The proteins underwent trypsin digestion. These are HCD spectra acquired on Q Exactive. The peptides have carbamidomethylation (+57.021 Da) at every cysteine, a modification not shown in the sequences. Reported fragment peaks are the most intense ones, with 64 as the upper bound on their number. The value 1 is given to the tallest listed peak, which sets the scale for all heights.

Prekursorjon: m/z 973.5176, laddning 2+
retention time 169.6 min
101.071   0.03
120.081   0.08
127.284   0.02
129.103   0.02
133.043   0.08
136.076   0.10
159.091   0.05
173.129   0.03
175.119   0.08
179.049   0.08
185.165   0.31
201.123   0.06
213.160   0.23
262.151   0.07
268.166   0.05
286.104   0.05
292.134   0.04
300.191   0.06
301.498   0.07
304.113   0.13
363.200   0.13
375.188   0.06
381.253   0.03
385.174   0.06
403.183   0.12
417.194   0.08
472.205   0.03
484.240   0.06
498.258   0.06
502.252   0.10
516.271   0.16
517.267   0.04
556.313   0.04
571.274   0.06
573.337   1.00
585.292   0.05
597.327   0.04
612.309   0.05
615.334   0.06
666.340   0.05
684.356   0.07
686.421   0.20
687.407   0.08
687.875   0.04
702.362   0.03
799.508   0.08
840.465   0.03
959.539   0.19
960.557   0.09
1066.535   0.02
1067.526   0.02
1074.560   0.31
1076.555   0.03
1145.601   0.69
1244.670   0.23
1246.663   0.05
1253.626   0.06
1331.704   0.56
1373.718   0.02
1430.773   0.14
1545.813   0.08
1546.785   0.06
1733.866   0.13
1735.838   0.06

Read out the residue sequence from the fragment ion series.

For precursor m/z 973.5176 and charge 2+: neutral mass 1945.021 Da.

For the y series, read from the C-terminus and start from water plus a proton (19.018):
y1 175.119: +156.101 = R
y2 262.151: +87.032 = S
y3 363.200: +101.049 = T
y5 573.337: +210.137 = maybe L/I + P; order not shown
y6 686.421: +113.084 = L/I
y7 799.508: +113.087 = L/I
y8 959.539: +160.031 = C(+57.02)
y9 1074.560: +115.021 = D
y10 1145.601: +71.041 = A
y11 1244.670: +99.069 = V
y12 1331.704: +87.034 = S
y13 1430.773: +99.069 = V
y14 1545.813: +115.040 = D
The whole peptide (MH+) lies 400.21 above the last y ion, matching an unread stretch

b ladder, starting at 1.007 for a proton, read from the N-terminus:
b2 213.160: +212.153 = maybe L/I + V; order not shown
b3 300.191: +87.031 = S
b5 516.271: +216.080 = maybe D + T, or E + S; order not shown
b6 615.334: +99.063 = V
b7 702.362: +87.028 = S

b 300.191 plus y 1545.813 differs from the neutral mass plus two protons by 101.03 = T

Together the steps give [212.153]STDVSVADCLL[210.137]TSR, with each open stretch written as its mass. Leu and Ile weigh the same, so both are written L.

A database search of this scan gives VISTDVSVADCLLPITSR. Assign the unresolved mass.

VI weighs 212.152, for the gap of 212.153.
PI weighs 210.137, for the gap of 210.137.
Total: 1945.019 Da calculated, 1945.021 Da from the precursor.

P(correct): 0.99
Peak identities: 573.337 [y5], 1145.601 [y10], 1331.704 [y12], 1074.560 [y9], 185.165 [a2], 1244.670 [y11], 213.160 [b2], 686.421 [y6], 959.539 [y8], 516.271 [b5], 1430.773 [y13], 304.113 [int STD], 1733.866 [y16], 363.200 [y3], 403.183 [int STDV], 133.043 [imm. C(cam)], 799.508 [y7], 175.119 [y1], 1545.813 [y14], 262.151 [y2], 684.356 [b7-H2O], 300.191 [b3], 615.334 [b6], 498.258 [b5-H2O], 201.123 [int IS], 286.104 [int STD-H2O], 556.313 [y5-NH3], 597.327 [b6-H2O], 702.362 [b7], 173.129 [int IS-CO], 1373.718 [b13]